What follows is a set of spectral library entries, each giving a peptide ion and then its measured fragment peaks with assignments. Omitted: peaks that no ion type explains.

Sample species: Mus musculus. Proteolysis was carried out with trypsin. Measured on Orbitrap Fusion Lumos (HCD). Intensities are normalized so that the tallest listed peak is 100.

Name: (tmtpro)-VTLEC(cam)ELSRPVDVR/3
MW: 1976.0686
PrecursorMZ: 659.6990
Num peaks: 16
102.055 2 imm(E)
158.092 3 y1-NH3
175.119 16 y1
257.161 4 y2-NH3
274.188 100 y2
305.214 4 cleaved tag
312.156 2 internal PVD
376.289 2 a1
404.284 5 b1
505.328 3 b2
585.334 4 y5
618.414 2 b3
747.459 4 b4
811.442 2 y7-NH3
852.455 6 b12++
1036.535 2 b6
Confidence: firm, 99%

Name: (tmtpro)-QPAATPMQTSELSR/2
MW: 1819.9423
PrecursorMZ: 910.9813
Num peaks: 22
169.097 3 internal PA
175.119 10 y1
229.101 4 internal PM
240.134 6 internal PAA
305.214 17 cleaved tag
341.182 4 internal PAAT
357.159 10 internal PMQ
375.235 9 y3
405.278 37 a1
433.273 89 b1
591.311 5 y5
601.363 5 b3
672.401 10 b4
755.440 6 b5-H2O
773.446 11 b5
820.418 6 y7
902.462 5 parent-NH3++
1031.484 9 y9-NH3
1048.510 30 y9
1149.555 13 y10
1220.586 10 y11
1388.684 100 y13
Confidence: firm, 99%